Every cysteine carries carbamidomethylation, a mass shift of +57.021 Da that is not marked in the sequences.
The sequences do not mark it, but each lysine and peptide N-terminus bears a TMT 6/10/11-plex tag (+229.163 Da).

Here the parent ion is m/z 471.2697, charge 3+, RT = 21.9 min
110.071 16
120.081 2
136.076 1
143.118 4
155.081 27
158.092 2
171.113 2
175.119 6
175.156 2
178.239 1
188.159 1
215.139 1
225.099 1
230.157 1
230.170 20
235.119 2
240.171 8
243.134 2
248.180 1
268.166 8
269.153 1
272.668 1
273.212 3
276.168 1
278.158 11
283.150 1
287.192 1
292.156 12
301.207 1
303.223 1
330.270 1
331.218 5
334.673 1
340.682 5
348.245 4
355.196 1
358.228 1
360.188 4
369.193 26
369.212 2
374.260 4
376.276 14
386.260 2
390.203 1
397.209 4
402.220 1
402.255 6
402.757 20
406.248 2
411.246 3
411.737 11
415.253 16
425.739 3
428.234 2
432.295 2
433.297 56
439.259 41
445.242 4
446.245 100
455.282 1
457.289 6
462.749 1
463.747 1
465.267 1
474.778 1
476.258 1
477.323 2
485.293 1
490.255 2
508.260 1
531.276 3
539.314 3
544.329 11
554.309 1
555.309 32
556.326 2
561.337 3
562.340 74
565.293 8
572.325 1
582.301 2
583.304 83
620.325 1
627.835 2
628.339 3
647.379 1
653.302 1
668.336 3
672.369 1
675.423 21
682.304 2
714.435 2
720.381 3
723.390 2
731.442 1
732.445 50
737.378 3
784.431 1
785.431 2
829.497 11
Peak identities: 376.276: y1+ +K | 433.297: y2+ +G | 562.340: y3+ +E | 675.423: y4+ +I | 732.445: y5+ +G | 829.497: y6+ +P | 415.253: y6++ | 331.218: b1+ +T | 446.245: b2+ +D | 583.304: b3+ +H | 292.156: b3++ | 340.682: b4++ +P | 737.378: b5+ +G | 369.193: b5++ | 425.739: b6++ +I | 490.255: b7++ +E | 544.329: y3-H2O+ | 272.668: y3-H2O++ | 714.435: y5-H2O+ | 406.248: y6-H2O++ | 474.778: y7-H2O++ | 428.234: b2-H2O+ | 565.293: b3-H2O+ | 283.150: b3-H2O++ | 360.188: b5-H2O++ | 303.223: a1+ | 555.309: a3+ | 465.267: precursor-H2O+++ | 143.118: internal GI-CO | 155.081: internal PG | 171.113: internal GI | 215.139: internal IE-CO | 235.119: internal HP | 243.134: internal IE | 268.166: internal PGI | 397.209: internal PGIE | 110.071: imm(H) | 230.170: cleaved tag
Best hit: TDHPGIEGK
Posterior probability: 99%
Alternatives: none in contention
Modifications: only the fixed ones; Elemental formula: C56[13C]8H104N14[15N]2O19; Monoisotopic mass: 1410.7873 Da; Error: -0.0 ppm; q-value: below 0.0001; Source protein: MICOS complex subunit MIC60 (IMMT, A0ABI7VZU1); Protein positions: 171-179; Measured neutral mass: 1410.787 Da; Residues whose order the peaks leave open: none

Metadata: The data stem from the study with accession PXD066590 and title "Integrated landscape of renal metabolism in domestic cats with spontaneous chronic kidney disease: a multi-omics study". The specimen is from Felis catus. Sample details: material: kidney medulla. Enzymatic digestion was performed using trypsin. Acquisition instrument: Orbitrap Fusion Lumos.